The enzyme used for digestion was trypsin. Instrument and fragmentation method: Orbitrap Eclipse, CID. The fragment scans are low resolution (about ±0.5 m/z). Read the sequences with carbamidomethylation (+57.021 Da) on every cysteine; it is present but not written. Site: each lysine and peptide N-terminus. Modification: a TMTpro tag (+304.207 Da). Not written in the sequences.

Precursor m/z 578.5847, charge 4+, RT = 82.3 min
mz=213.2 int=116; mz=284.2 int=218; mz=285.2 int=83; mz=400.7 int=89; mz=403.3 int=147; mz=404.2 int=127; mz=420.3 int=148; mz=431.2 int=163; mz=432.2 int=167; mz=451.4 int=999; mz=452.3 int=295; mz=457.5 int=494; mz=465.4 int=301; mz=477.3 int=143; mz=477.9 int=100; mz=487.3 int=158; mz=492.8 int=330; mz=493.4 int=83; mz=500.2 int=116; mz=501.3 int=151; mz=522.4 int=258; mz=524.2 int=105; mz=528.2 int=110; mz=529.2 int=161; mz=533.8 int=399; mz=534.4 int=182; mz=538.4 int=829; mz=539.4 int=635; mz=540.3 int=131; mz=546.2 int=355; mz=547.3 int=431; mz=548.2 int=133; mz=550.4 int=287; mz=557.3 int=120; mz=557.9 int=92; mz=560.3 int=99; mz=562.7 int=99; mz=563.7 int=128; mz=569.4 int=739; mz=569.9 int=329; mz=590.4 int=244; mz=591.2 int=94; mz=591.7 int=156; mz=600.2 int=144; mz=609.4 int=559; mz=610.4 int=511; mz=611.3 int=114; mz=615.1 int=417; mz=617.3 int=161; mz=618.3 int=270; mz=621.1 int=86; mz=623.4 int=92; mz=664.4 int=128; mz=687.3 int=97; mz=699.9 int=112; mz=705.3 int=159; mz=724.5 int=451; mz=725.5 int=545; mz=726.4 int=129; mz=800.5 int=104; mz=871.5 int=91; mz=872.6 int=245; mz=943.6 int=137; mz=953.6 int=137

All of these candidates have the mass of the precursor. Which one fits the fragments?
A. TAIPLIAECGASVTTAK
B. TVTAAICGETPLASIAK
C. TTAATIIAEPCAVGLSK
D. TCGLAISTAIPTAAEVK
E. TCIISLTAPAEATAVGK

A, sequence TAIPLIAECGASVTTAK. Ion types: b and y; matched: 12 for A, 5 for B, 5 for C, 4 for D and 3 for E.

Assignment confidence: very high, 99%
Identified fragments:
451.4  y1
522.4  y2
623.4  y3
724.5  y4
600.2  y9 2+
664.4  y10 2+
699.9  y11 2+
953.6  y16 2+
477.3  b2
590.4  b3
687.3  b4
800.5  b5
557.3  b8 2+
452.3  y1 M+1
591.2  b3 M+1